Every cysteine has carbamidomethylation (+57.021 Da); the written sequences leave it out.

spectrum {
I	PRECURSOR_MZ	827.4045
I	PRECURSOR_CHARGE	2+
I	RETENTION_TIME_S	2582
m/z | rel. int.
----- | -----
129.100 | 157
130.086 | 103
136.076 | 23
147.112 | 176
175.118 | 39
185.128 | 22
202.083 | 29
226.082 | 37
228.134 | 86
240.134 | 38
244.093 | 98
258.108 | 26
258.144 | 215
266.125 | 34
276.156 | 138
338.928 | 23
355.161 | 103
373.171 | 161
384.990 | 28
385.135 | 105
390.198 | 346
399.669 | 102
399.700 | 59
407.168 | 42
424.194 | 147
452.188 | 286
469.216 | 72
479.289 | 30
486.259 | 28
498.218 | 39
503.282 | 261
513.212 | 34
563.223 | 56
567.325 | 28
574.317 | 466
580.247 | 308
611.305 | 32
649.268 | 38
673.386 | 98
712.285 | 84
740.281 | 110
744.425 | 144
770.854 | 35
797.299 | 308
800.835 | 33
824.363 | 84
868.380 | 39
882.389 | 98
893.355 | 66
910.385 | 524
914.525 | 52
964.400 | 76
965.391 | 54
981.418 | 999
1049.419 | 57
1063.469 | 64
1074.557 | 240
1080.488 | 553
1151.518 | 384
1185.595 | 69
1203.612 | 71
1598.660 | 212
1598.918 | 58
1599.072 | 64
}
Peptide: [Acetyl]-ASNHQCGLAVALNEK (99%)
Formula: C68H112N22O24S | Error: +0.2 ppm | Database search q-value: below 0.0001 | Order not shown by the fragments: A1-H4
Explained peaks: 129.100 = y1-H2O | 130.086 = y1-NH3 | 147.112 = y1 | 185.128 = internal LA | 202.083 = internal SN | 226.082 = internal NE-H2O | 228.134 = internal LN | 244.093 = internal NE | 258.144 = y2-H2O | 266.125 = internal HQ | 276.156 = y2 | 373.171 = y3-NH3 | 390.198 = y3 | 424.194 = a4 | 452.188 = b4 | 486.259 = y4-NH3 | 503.282 = y4 | 563.223 = b5-NH3 | 574.317 = y5 | 580.247 = b5 | 673.386 = y6 | 712.285 = a6 | 740.281 = b6 | 744.425 = y7 | 797.299 = b7 | 882.389 = a8 | 893.355 = b8-NH3 | 910.385 = b8 | 914.525 = y9 | 964.400 = b9-NH3 | 981.418 = b9 | 1063.469 = b10-NH3 | 1074.557 = y10 | 1080.488 = b10 | 1151.518 = b11 | 1185.595 = y11-NH3

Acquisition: The sample comes from Schistosoma mansoni. Sample details: material: esophageal fragment of adult worm; time: adult, 45 days after mouse infection. For digestion, trypsin was used. The spectra were recorded on Q Exactive HF.